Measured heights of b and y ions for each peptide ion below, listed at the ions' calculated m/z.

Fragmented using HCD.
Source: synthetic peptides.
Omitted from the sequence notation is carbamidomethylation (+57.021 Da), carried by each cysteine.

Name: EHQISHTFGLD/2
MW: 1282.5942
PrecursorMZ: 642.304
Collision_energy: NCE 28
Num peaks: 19
134.04 8 y1
247.13 21 y2
267.11 100 b2
304.15 8 y3
395.17 36 b3
417.20 19 b7(2+)
451.22 16 y4
490.73 12 b8(2+)
519.24 86 b9(2+)
552.27 6 y5
575.79 48 b10(2+)
577.78 32 y10(2+)
689.33 22 y6
732.34 13 b6
776.36 26 y7
833.39 10 b7
889.44 29 y8
1017.50 40 y9
1037.48 12 b9

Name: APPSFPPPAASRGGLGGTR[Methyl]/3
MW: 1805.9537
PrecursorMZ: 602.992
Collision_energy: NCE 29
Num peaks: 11
169.10 9 b2
266.15 1 b3
353.18 1 b4
500.25 4 b5
557.31 1 y12(2+)
605.84 7 y13(2+)
654.36 61 y14(2+)
727.90 10 y15(2+)
771.41 11 y16(2+)
819.94 100 y17(2+)
868.47 1 y18(2+)

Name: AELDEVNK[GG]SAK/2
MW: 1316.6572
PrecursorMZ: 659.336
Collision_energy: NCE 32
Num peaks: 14
147.11 13 y1
201.09 93 b2
218.15 8 y2
305.18 19 y3
314.17 6 b3
429.20 12 b4
502.75 9 y8(2+)
547.32 25 y4
559.30 10 y9(2+)
661.36 57 y5
760.43 44 y6
889.47 50 y7
1004.50 100 y8
1117.58 57 y9

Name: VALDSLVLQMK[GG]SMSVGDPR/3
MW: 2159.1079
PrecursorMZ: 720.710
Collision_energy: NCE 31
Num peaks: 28
171.11 20 b2
175.12 3 y1
272.17 100 y2
284.20 3 b3
399.22 4 b4
444.22 7 y4
486.26 4 b5
543.29 4 y5
545.77 1 y9(2+)
599.34 8 b6
611.29 2 y10(2+)
630.32 11 y6
675.32 3 y11(2+)
698.41 4 b7
731.86 6 y12(2+)
761.36 5 y7
781.39 3 y13(2+)
811.49 1 b8
837.94 2 y14(2+)
848.39 14 y8
881.45 3 y15(2+)
938.97 4 y16(2+)
995.51 4 y17(2+)
1031.03 2 y18(2+)
1090.53 5 y9
1221.57 6 y10
1349.63 5 y11
1462.71 4 y12